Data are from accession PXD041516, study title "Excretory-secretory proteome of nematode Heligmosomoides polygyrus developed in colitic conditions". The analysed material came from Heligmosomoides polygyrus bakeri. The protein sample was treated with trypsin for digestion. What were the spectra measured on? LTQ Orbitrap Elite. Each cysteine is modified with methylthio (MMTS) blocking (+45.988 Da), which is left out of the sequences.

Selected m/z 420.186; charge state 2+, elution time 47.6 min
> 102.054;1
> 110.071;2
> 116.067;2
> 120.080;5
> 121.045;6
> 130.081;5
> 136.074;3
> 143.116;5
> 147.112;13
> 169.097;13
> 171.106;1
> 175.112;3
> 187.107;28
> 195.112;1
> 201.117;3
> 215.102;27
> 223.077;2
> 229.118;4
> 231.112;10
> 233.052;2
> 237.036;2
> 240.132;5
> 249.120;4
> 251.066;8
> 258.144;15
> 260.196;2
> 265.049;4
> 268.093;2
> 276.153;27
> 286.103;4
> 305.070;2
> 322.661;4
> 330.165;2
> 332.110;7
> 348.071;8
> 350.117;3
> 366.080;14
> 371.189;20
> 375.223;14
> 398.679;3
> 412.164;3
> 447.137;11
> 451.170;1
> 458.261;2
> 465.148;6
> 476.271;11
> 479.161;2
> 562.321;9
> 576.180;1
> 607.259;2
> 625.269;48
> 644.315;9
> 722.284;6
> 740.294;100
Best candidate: VDCTVEK
Conf.: confident, 99%
Close rivals: n/a
PTMs: only the fixed ones | Theoretical neutral mass: 838.3565 Da | Share of listed intensity explained: 71% | Bond coverage: 6 of 6 | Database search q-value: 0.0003 | Protein: protein disulfide-isomerase (HPBE_LOCUS18372, A0A183G8Y5) | Position in protein: 33-39
Interpreted peaks: y1 at 147.112, y2 at 276.153, y3 at 375.223, y4 at 476.271, y5 at 625.269, y6 at 740.294, b2 at 215.102, b4 at 465.148, y2-H2O at 258.144, y4-H2O at 458.261, y5-H2O at 607.259, y6-H2O at 722.284, b4-H2O at 447.137, a2 at 187.107, int VE at 229.118, int TVE at 330.165, int CTV-H2O at 332.110, int DCT-H2O at 348.071, int CTV at 350.117, int DCT at 366.080, int CTVE at 479.161, imm E at 102.054